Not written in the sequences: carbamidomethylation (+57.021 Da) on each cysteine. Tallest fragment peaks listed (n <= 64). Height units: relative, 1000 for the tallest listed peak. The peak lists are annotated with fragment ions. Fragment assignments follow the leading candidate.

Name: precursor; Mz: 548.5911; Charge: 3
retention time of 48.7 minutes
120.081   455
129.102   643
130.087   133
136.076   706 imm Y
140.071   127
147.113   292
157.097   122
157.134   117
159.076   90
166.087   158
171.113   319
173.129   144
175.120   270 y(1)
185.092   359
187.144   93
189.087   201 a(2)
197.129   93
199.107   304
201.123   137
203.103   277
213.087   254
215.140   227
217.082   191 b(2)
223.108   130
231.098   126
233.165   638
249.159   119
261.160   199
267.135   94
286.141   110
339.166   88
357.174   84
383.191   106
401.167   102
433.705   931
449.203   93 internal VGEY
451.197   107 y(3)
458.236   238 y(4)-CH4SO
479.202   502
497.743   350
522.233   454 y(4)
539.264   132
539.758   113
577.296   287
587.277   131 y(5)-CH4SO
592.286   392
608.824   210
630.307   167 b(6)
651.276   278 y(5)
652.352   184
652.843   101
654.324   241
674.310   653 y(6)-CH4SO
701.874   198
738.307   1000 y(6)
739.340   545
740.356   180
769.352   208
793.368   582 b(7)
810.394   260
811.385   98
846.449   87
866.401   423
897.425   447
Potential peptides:
- SEKVGEYISEAM(ox)ER, probability 99%
Modified residues: oxidation on M12
Elemental formula: C68H110N18O27S
Explained intensity: 30%
Backbone bonds with an ion: 8 of 13
Precursor neutral mass: 1642.751 Da
Residues the ladder does not order: S1-E2, K3-E6, M12-E13
Probably mixed in: TPSAFLGSCR, 2+, precursor 548.27. Ions: b(2) at 199.11, b(3) at 286.14, b(4) at 357.17, y(4) at 479.20, y(5) at 592.29, y(7) at 810.39, y(8) at 897.43

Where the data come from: The protein sample was treated with trypsin for digestion.